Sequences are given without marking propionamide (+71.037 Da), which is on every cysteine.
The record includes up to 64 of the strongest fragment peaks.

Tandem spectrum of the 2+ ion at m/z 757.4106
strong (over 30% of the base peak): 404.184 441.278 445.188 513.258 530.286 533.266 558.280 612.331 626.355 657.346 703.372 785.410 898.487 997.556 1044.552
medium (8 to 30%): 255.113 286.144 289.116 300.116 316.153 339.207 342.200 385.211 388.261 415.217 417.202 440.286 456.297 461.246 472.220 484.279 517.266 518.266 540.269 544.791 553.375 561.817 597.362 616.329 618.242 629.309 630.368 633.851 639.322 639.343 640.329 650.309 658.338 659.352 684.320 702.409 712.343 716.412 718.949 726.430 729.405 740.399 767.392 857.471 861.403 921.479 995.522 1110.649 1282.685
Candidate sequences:
#1 SEVELVQIVIDGVN, probability 0.50
#2 SEVELVQLVIDGVN, probability 0.50
The sequence fits with Ile and with Leu.
Precursor neutral mass: 1512.807 Da
Ion assignments for the first candidate:
316.153 b3
342.200 int VEL
385.211 int VIDG
404.184 y4
417.202 a4
440.286 int VQIV
445.188 b4
517.266 y5
530.286 a5
540.269 b5-H2O
558.280 b5
616.329 y6
639.343 b6-H2O
657.346 b6
729.405 y7
767.392 b7-H2O
785.410 b7
857.471 y8
898.487 b8
997.556 b9
1110.649 b10
1282.685 b12

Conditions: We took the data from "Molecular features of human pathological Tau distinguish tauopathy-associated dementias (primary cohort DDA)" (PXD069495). The analysed material came from Homo sapiens. Sample conditions: material: cerebral cortex; clinical group: chronic traumatic encephalopathy; extract: sarkosyl-insoluble fraction. The protease here was trypsin. Measured on timsTOF Pro.